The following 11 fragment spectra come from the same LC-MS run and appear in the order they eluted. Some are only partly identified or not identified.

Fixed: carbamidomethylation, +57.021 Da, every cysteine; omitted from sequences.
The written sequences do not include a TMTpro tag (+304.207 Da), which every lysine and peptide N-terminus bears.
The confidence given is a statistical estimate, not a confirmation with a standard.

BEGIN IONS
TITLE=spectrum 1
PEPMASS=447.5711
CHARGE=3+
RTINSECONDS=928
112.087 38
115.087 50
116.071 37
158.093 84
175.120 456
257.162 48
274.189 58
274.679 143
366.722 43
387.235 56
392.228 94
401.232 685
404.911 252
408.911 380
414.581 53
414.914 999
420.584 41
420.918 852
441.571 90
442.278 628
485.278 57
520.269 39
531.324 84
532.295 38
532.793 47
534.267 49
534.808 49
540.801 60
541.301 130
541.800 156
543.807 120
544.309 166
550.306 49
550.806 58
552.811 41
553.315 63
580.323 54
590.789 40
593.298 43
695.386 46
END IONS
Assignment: SRPSS[Phospho]PAVR
Conf.: confident
PTMs: phosphorylation on S5
Bonds covered: 5 of 8
Residues whose order the peaks leave open: S1-R2, P3-S4, P6-A7
Fragment ions:
- 414.914: prec-H3PO4+++
- 401.232: b(5)-H3PO4++
- 442.278: y(4)
- 175.120: y(1)
- 274.679: b(2)++
- 441.571: prec-H2O+++
- 531.324: b(2)-NH3
- 158.093: y(1)-NH3
- 274.189: y(2)
- 485.278: b(7)-H3PO4++
- 534.808: b(8)-H3PO4++
- 534.267: b(7)++
- 257.162: y(2)-NH3
- 695.386: y(7)-H3PO4
- 366.722: b(4)++
- 112.087: imm. R-NH3

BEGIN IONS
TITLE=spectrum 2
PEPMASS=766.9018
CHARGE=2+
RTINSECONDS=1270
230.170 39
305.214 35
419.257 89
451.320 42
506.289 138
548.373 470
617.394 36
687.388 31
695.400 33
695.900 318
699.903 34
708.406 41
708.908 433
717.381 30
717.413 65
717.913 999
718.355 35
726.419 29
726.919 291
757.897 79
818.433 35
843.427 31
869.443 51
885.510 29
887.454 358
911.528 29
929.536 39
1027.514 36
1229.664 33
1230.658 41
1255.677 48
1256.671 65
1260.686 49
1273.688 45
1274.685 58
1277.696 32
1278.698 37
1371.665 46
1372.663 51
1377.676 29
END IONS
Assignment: NSPNTS[Phospho]PK
Conf.: confident
PTMs: phosphorylation on S6
Bonds covered: 6 of 7
Residues whose order the peaks leave open: P3-N4
Fragment ions:
- 717.913: prec-H3PO4++
- 548.373: y(2)
- 887.454: b(6)-H3PO4
- 506.289: b(2)
- 419.257: b(1)
- 757.897: prec-H2O++
- 451.320: y(1)
- 929.536: y(6)-H3PO4
- 617.394: y(3)-H3PO4
- 1027.514: y(6)
- 305.214: whole tag
- 818.433: b(5)
- 717.381: b(4)

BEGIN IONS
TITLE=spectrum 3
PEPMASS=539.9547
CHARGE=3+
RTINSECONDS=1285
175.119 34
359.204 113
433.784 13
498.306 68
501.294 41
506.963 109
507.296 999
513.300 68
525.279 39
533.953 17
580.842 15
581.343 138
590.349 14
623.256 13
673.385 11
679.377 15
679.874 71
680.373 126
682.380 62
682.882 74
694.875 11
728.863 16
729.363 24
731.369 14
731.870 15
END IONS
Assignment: KEEPS[Phospho]PSR
Conf.: probable
PTMs: phosphorylation on S5
Bonds covered: 4 of 7
Residues whose order the peaks leave open: K1-E2, P4-S5, P6-S7
Fragment ions:
- 507.296: prec-H3PO4+++
- 581.343: b(5)-H3PO4++
- 359.204: y(3)
- 498.306: b(3)++
- 525.279: y(5)-H3PO4
- 175.119: y(1)
- 533.953: prec-H2O+++
- 433.784: b(2)++
- 623.256: y(5)
- 673.385: b(7)-H3PO4++

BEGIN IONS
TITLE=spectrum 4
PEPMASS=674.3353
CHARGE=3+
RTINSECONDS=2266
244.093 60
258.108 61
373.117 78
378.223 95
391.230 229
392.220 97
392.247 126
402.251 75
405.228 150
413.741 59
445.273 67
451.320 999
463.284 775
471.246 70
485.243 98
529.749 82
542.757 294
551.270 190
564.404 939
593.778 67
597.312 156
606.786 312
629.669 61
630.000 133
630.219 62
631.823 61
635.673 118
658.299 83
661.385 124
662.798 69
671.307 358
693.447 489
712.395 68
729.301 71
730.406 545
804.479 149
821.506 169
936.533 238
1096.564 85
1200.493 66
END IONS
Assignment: SAPTS[Phospho]PCDQELK
Conf.: confident
PTMs: phosphorylation on S5
Bonds covered: 10 of 11
Residues whose order the peaks leave open: P3-T4
Fragment ions:
- 451.320: y(1)
- 564.404: y(2)
- 463.284: b(2)
- 730.406: b(5)-H3PO4
- 693.447: y(3)
- 936.533: y(5)
- 821.506: y(4)
- 597.312: y(7)++
- 804.479: y(4)-NH3
- 392.247: b(1)
- 661.385: b(4)
- 1096.564: y(6)
- 373.117: PCD internal
- 402.251: y(4)-H2O++
- 445.273: b(2)-H2O
- 1200.493: b(8)
- 630.219: PCDQE internal
- 631.823: y(8)-H3PO4++
- 258.108: QE internal
- 244.093: DQ internal

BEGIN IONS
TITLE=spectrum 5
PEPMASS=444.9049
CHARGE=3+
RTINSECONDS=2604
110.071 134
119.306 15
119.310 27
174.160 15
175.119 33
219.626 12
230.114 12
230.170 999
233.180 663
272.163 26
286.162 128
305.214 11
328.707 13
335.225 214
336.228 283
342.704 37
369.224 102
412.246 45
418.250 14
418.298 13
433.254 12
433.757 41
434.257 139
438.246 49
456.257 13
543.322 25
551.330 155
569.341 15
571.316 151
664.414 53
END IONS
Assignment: EHLLS[Phospho]PPR
Conf.: probable
PTMs: phosphorylation on S5
Bonds covered: 5 of 7
Residues whose order the peaks leave open: L4-S5
Fragment ions:
- 551.330: y(5)-H3PO4
- 571.316: b(2)
- 434.257: b(1)
- 110.071: imm. H
- 286.162: b(2)++
- 369.224: y(3)
- 664.414: y(6)-H3PO4
- 438.246: y(4)-H3PO4
- 412.246: prec-H3PO4+++
- 433.757: b(5)-H3PO4++
- 342.704: b(3)++
- 175.119: y(1)
- 543.322: a(2)
- 219.626: y(4)-H3PO4++
- 305.214: whole tag

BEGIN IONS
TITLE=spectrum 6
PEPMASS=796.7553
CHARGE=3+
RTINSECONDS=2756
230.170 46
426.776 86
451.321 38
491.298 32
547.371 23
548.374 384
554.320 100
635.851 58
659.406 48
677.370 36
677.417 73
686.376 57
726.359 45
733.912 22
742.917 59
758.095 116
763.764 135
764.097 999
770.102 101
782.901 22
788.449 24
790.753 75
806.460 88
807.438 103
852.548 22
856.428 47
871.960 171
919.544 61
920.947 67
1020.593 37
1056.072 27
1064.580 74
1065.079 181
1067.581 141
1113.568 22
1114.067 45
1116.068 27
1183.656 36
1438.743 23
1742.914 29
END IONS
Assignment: KDEGS[Phospho]YTLEEPK
Conf.: confident
PTMs: phosphorylation on S5
Bonds covered: 9 of 11
Residues whose order the peaks leave open: K1-D2, G4-S5
Fragment ions:
- 764.097: prec-H3PO4+++
- 548.374: y(2)
- 871.960: b(10)-H3PO4++
- 807.438: b(9)-H3PO4++
- 554.320: b(5)-H3PO4++
- 806.460: y(4)
- 426.776: b(2)++
- 790.753: prec-H2O+++
- 677.417: y(3)
- 920.947: b(10)++
- 919.544: y(5)
- 742.917: b(8)-H3PO4++
- 635.851: b(6)-H3PO4++
- 686.376: b(7)-H3PO4++
- 659.406: y(3)-H2O
- 856.428: b(9)++
- 726.359: b(7)-H2O++
- 451.321: y(1)
- 1020.593: y(6)
- 1183.656: y(7)
- 491.298: b(3)++
- 1742.914: b(10)-H3PO4
- 788.449: y(4)-H2O
- 1438.743: y(10)-H3PO4
- 782.901: b(8)-H2O++
- 852.548: b(2)

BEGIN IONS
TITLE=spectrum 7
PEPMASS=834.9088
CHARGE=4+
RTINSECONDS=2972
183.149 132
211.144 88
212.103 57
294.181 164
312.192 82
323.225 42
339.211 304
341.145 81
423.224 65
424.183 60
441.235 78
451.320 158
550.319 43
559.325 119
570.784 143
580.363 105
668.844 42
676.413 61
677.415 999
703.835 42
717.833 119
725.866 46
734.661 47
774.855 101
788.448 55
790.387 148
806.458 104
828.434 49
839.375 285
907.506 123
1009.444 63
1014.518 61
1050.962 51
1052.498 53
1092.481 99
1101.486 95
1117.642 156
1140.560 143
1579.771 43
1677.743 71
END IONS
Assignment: ITNHEDGS[Phospho]PVNEPNETTPLTEPEK
Conf.: probable
PTMs: phosphorylation on S8
Bonds covered: 11 of 23
Residues whose order the peaks leave open: I1-D6, G7-V10, P13-E15, P18-L19
Fragment ions:
- 677.415: y(3)
- 339.211: y(3)++
- 839.375: b(12)++
- 294.181: TPL-H2O internal
- 451.320: y(1)
- 1117.642: y(7)
- 790.387: b(12)-H3PO4++
- 570.784: b(8)-H3PO4++
- 1140.560: b(8)-H3PO4
- 183.149: PL-CO internal
- 907.506: y(5)
- 559.325: y(7)++
- 717.833: b(10)++
- 580.363: y(2)
- 806.458: y(4)
- 774.855: b(11)++
- 1101.486: b(17)-H2O++
- 211.144: PL internal
- 312.192: TPL internal
- 341.145: NEP internal
- 441.235: PLTE internal
- 1677.743: b(12)
- 1009.444: b(15)++
- 1014.518: b(6)
- 212.103: PN internal
- 788.448: y(4)-H2O
- 1050.962: b(16)-H2O++
- 725.866: b(11)-H3PO4++
- 550.319: y(7)-H2O++
- 1579.771: b(12)-H3PO4
- 668.844: b(10)-H3PO4++

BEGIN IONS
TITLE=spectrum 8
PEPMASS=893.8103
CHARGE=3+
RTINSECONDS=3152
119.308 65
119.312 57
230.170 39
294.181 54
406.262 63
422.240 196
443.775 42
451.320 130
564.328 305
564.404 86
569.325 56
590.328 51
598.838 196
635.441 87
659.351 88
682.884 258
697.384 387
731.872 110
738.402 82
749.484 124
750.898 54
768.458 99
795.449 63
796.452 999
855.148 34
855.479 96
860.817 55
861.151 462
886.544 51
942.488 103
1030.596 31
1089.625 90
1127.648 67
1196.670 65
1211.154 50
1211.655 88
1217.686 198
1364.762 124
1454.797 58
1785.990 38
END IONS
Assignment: TYQVPPVQPAS[Phospho]PGSHNALK
Conf.: confident
PTMs: phosphorylation on S11
Bonds covered: 13 of 18
Residues whose order the peaks leave open: P5-V7, P9-S11, G13-S14
Fragment ions:
- 796.452: b(4)
- 861.151: prec-H3PO4+++
- 697.384: b(3)
- 564.328: y(8)++
- 682.884: y(11)-H3PO4++
- 1217.686: b(8)
- 598.838: y(9)-H3PO4++
- 422.240: QVPP internal
- 451.320: y(1)
- 749.484: y(4)
- 1364.762: y(11)-H3PO4
- 731.872: y(11)++
- 942.488: y(15)++
- 768.458: a(4)
- 1089.625: b(7)
- 635.441: y(3)
- 564.404: y(2)
- 1127.648: y(8)
- 1196.670: y(9)-H3PO4
- 406.262: b(1)
- 1454.797: b(11)-H3PO4
- 569.325: b(2)
- 294.181: VPP internal
- 886.544: y(5)
- 590.328: PPVQPA internal
- 443.775: y(5)++
- 1785.990: y(15)-H3PO4
- 1030.596: y(7)

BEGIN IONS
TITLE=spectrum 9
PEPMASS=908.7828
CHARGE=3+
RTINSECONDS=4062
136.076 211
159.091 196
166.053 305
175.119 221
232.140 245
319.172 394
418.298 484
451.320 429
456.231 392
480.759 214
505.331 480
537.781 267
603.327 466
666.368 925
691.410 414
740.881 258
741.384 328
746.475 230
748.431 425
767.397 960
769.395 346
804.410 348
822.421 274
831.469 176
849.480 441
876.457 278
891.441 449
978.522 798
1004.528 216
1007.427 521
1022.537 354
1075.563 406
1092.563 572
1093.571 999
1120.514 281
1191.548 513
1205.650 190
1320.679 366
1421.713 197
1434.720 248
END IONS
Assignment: LSWGTENLDNVALSSS[Phospho]PIHSGR
Conf.: probable
Also possible: LSWGTENLDNVALSS[Phospho]SPIHSGR - unlikely
PTMs: phosphorylation on S16
Bonds covered: 18 of 21
Residues whose order the peaks leave open: S14-S16, P17-I18
Fragment ions (top candidate):
- 1093.571: y(11)-H3PO4
- 666.368: y(6)
- 978.522: b(6)
- 1092.563: b(7)
- 1007.427: y(9)
- 1191.548: y(11)
- 418.298: b(1)
- 505.331: b(2)
- 849.480: b(5)
- 748.431: b(4)
- 691.410: b(3)
- 319.172: y(3)
- 456.231: y(4)
- 1320.679: b(9)
- 1022.537: y(10)-H3PO4
- 1120.514: y(10)
- 822.421: y(8)-H3PO4
- 1434.720: b(10)
- 232.140: y(2)
- 175.119: y(1)
- 1421.713: y(14)-H3PO4
- 159.091: imm. W
- 1205.650: b(8)
- 831.469: b(5)-H2O

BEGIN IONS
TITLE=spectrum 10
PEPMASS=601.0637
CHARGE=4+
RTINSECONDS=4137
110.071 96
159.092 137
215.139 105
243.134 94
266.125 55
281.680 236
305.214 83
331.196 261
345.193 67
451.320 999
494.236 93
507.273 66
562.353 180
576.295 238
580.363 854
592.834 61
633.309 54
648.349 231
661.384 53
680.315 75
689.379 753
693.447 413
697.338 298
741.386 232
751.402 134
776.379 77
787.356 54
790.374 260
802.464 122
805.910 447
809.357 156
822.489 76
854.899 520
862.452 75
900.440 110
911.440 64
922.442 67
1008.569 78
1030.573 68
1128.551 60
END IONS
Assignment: SDS[Phospho]LILDHQWELEK
Conf.: likely
Also possible: S[Phospho]DSLILDHQWELEK - unlikely
Fragment ions (top candidate):
- 451.320: y(1)
- 580.363: y(2)
- 689.379: b(4)-H3PO4
- 854.899: b(11)++
- 805.910: b(11)-H3PO4++
- 693.447: y(3)
- 697.338: b(9)++
- 790.374: b(10)++
- 576.295: b(3)-H3PO4
- 281.680: y(2)-H2O++
- 741.386: b(10)-H3PO4++
- 648.349: b(9)-H3PO4++
- 562.353: y(2)-H2O
- 159.092: imm. W
- 751.402: y(9)++
- 802.464: b(5)-H3PO4
- 900.440: b(5)
- 215.139: EL-CO internal
- 110.071: imm. H
- 243.134: EL internal
- 494.236: LDHQ internal
- 305.214: whole tag
- 1008.569: y(5)
- 822.489: y(4)
- 862.452: b(12)-H3PO4++
- 1030.573: b(7)-H3PO4
- 507.273: b(2)
- 911.440: b(12)++
- 1128.551: b(7)
- 266.125: HQ internal
- 633.309: b(8)++
- 787.356: b(4)

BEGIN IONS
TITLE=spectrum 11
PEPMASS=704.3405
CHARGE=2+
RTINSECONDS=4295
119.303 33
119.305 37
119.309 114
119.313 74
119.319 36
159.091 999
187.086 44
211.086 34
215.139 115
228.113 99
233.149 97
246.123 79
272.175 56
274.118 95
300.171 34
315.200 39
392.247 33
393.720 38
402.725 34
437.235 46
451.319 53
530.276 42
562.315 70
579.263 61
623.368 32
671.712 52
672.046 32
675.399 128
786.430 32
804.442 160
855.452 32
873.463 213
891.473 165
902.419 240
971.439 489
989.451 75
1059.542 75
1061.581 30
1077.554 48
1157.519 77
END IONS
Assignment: STS[Phospho]LESWLT
Conf.: probable
Also possible: ST[Phospho]SLESWLT - unlikely
PTMs: phosphorylation on S3
Bonds covered: 4 of 8
Peptide ends: one end was not made by the enzyme
Residues whose order the peaks leave open: T2-E5, L8-T9
Fragment ions (top candidate):
- 159.091: imm. W
- 971.439: b(6)-H2O
- 902.419: b(5)
- 891.473: b(6)-H3PO4
- 804.442: b(5)-H3PO4
- 675.399: b(4)-H3PO4
- 215.139: y(2)-H2O
- 233.149: y(2)
- 274.118: SW internal
- 246.123: SW-CO internal
- 1157.519: b(7)-H2O
- 989.451: b(6)
- 562.315: b(3)-H3PO4
- 272.175: WL-CO internal
- 1077.554: b(7)-H3PO4
- 300.171: WL internal
- 392.247: b(1)

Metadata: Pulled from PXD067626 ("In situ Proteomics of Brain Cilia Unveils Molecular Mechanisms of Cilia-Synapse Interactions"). The origin of the sample is Mus musculus. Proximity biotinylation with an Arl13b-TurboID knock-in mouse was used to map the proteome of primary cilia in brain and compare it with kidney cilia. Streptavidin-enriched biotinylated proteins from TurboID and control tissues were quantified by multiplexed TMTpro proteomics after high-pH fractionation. Recorded for this sample: extract: streptavidin-enriched biotinylated proteins. The peptides result from digestion with trypsin. Fragmentation type: HCD.